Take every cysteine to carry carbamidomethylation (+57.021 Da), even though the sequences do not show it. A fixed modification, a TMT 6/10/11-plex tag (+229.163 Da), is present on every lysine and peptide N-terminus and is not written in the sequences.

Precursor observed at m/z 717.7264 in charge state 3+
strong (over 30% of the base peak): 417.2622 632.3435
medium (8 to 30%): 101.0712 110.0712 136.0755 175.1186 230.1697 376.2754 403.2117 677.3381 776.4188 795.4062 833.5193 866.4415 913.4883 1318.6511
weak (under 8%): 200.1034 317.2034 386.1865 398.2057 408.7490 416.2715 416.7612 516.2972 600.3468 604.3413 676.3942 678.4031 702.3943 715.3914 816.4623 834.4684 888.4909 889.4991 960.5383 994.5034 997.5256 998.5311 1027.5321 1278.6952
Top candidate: TTMNVLAENDPGFKR (fairly high, 90%)
Modified residues: only the fixed ones; Theoretical neutral mass: 2150.1560 Da; Share of listed intensity explained: 41%; Protein match: Family with sequence similarity 114 member A1 (FAM114A1, A0A8V0YQR5); Protein positions: 234-248; Species: Gallus gallus; Order not shown by the fragments: T1-V5, E8-D10, P11-K14
Labelled peaks: 175.1186 [y1]; 833.5193 [y5]; 417.2622 [y5++]; 776.4188 [b5]; 889.4991 [b6]; 960.5383 [b7]; 1318.6511 [b10]; 408.7490 [y5-NH3++]; 230.1697 [cleaved tag]

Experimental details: Origin (species): Gallus gallus. Experimental condition: strain: specific-pathogen-free chicken; material: bursa of Fabricius; fraction: 5. Peptides were generated by digestion with trypsin. For these measurements the instrument was Q Exactive Plus and fragmentation was done by HCD.